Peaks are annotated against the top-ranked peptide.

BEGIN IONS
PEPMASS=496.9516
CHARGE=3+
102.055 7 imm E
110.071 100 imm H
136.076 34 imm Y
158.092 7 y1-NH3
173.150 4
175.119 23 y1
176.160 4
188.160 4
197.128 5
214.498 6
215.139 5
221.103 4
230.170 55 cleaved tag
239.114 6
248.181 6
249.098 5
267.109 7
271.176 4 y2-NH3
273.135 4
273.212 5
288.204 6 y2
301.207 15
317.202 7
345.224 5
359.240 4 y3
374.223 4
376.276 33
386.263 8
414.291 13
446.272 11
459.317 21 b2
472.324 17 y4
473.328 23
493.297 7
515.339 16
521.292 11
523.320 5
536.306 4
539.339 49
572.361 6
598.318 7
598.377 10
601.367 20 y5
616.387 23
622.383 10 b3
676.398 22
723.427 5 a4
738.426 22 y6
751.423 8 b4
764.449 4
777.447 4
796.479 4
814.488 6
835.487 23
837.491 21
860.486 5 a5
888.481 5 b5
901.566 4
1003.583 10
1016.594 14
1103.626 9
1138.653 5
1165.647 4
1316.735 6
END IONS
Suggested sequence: TK(tmt)YEHELALR, almost certain, 99%
Calculated mass: 1487.8299 Da; Precursor mass error: +2.0 ppm; Share of listed intensity explained: 43%; Bond coverage: 8 of 9; Taxon: Homo sapiens

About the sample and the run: The sample derives from Homo sapiens. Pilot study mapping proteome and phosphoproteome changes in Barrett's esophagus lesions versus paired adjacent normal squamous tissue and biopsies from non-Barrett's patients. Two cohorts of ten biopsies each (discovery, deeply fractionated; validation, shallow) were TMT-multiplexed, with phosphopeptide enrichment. Recorded for this sample: material: esophageal biopsy; multiplexed: Barrett's esophagus, paired adjacent normal and non-Barrett's control biopsies. Digest: trypsin. Which instrument? Q Exactive HF-X. The software merged each recognised isotope cluster into one peak at charge 1.